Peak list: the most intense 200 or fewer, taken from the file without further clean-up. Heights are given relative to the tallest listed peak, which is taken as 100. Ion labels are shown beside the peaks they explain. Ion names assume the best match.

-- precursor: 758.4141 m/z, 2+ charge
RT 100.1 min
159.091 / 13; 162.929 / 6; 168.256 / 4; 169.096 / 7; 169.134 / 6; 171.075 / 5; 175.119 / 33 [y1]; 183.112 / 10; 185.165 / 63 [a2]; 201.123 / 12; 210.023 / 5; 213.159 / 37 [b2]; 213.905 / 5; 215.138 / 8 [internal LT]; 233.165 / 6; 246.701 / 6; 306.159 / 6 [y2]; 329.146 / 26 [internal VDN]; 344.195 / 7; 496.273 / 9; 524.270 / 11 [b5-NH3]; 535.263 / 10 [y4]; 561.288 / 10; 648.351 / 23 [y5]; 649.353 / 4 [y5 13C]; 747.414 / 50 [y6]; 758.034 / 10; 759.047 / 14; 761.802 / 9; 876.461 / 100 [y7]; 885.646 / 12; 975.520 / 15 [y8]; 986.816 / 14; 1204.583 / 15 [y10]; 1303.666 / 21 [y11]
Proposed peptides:
1. LVVDNVEVLTQMR (prob. 99%)
Formula: C65H114N18O21S | Monoisotopic mass: 1514.8127 Da | Bonds covered: 9 of 12 | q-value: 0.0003 | Order not shown by the fragments: L1-V2, D4-N5, T10-Q11

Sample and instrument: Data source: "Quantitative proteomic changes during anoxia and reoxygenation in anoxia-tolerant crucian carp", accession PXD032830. Conditions of this sample: organism: Carassius carassius. Peptides were generated by digestion with trypsin. Instrument for these spectra: Q Exactive.